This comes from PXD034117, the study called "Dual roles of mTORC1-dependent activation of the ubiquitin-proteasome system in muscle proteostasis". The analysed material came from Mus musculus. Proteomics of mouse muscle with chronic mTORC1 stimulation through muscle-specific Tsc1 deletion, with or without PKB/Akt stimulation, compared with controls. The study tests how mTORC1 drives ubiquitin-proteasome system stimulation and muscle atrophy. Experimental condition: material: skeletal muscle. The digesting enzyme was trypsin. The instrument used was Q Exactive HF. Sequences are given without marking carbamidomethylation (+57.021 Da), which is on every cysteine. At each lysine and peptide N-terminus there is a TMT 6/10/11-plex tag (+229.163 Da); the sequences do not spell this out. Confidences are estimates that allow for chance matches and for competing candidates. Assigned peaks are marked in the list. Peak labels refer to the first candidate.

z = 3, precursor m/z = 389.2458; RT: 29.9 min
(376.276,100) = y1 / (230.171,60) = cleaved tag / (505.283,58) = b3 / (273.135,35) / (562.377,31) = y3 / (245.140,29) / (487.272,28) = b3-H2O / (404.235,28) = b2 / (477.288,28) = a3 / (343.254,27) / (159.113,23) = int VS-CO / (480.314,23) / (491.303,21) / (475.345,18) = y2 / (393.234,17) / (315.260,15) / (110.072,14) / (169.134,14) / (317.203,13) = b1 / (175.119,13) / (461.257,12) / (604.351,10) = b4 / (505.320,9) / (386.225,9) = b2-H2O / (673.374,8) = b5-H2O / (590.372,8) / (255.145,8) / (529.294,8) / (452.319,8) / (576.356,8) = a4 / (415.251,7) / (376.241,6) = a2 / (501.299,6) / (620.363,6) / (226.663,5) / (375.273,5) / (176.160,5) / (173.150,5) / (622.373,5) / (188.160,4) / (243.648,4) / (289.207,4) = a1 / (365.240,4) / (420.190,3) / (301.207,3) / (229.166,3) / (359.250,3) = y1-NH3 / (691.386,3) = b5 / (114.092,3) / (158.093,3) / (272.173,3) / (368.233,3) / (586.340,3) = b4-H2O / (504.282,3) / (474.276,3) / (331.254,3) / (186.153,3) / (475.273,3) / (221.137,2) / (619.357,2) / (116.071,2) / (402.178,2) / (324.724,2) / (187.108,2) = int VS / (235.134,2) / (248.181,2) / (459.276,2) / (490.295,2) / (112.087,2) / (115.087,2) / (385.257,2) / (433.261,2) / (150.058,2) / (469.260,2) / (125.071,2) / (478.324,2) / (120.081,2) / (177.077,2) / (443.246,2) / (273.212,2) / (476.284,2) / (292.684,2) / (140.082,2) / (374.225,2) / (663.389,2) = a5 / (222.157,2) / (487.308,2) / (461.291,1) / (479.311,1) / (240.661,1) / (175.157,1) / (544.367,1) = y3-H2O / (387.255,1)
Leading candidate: SSTVSVK
Probability correct: 99%
PTMs: only the fixed ones; Theoretical neutral mass: 1164.7120 Da